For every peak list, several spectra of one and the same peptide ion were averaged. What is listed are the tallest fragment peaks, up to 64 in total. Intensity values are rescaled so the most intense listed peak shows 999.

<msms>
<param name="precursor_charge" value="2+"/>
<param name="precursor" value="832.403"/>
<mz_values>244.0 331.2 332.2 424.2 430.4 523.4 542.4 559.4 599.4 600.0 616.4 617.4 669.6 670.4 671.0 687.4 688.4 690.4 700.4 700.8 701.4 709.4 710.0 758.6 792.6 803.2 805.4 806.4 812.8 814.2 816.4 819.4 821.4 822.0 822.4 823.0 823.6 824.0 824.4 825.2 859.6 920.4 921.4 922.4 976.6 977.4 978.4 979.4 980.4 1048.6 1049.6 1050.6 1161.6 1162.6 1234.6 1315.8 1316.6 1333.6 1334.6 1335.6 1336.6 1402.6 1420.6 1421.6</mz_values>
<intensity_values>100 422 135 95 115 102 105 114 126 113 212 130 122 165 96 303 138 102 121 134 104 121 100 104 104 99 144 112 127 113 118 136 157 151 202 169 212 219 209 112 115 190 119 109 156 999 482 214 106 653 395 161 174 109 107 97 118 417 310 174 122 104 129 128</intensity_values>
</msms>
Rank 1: VFQQLAGDDMEVSPK [0.99]
PTMs: none
Matched intensity: 58%
Assignments: 331.2 y3, 430.4 y4, 559.4 y5, 599.4 b5-NH3, 616.4 b5, 670.4 b6-NH3, 687.4 b6, 688.4 b6 M+1, 690.4 y6, 709.4 y13^2+, 805.4 y7, 823.6 p-H2O^2+, 920.4 y8, 921.4 y8 M+1, 977.4 y9, 978.4 y9 M+1, 1048.6 y10, 1049.6 y10 M+1, 1161.6 y11, 1162.6 y11 M+1, 1234.6 b11, 1316.6 b12-NH3, 1333.6 b12, 1334.6 b12 M+1, 1402.6 b13-H2O, 1420.6 b13, 1421.6 b13 M+1

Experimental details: The origin of the sample is Danio rerio. Fragmentation method: CID. The fragment scans are low resolution (about ±0.5 m/z).